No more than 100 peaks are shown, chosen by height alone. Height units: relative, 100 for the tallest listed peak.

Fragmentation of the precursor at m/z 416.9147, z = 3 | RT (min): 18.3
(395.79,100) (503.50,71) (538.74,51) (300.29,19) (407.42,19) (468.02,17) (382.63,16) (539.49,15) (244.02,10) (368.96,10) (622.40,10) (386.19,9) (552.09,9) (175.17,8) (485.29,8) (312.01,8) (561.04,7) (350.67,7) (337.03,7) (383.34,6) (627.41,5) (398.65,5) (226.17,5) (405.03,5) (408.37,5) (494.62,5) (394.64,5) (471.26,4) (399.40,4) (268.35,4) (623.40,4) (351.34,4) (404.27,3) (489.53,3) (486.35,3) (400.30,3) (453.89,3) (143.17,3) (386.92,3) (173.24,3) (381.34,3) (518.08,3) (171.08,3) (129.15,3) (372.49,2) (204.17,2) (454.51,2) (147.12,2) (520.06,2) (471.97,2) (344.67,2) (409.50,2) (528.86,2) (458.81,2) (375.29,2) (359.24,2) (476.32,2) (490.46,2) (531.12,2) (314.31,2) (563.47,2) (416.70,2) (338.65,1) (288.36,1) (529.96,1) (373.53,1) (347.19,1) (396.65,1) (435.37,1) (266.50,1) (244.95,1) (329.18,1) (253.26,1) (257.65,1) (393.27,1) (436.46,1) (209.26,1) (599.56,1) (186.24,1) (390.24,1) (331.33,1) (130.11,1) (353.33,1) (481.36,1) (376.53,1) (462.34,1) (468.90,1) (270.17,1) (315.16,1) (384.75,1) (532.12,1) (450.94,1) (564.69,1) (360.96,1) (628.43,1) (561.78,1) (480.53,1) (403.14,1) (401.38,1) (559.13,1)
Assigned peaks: 147.12 (y1), 244.02 (y2), 485.29 (y5), 622.40 (y6), 627.41 (b5), 382.63 (b6++), 468.02 (b8++), 503.50 (b9++), 552.09 (b10++), 486.35 (y5 M+1), 623.40 (y6 M+1), 628.43 (b5 M+1)
Assignment: LRM(ox)PIHAVAPK
Confidence: confident, 99%
Competing matches: none
PTMs: oxidation on M3; Monoisotopic mass: 1247.7172 Da; Mass error: +4.0 ppm; Intensity explained: 27%; Order not fixed by the main ion series: L1-I5, A7-V8

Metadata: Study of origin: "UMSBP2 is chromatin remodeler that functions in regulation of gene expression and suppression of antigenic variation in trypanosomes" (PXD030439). organism=Trypanosoma brucei. Conditions of this sample: material: cell lysate; treatment: affinity pull-down with TbUMSBP2 bait; extract: high-salt eluate, SDS-PAGE gel band, tryptic digest. Proteolysis: trypsin. Fragment spectra were generated by CID and measured on LTQ Orbitrap. Fragment masses are of low resolution, good to about 0.5 m/z.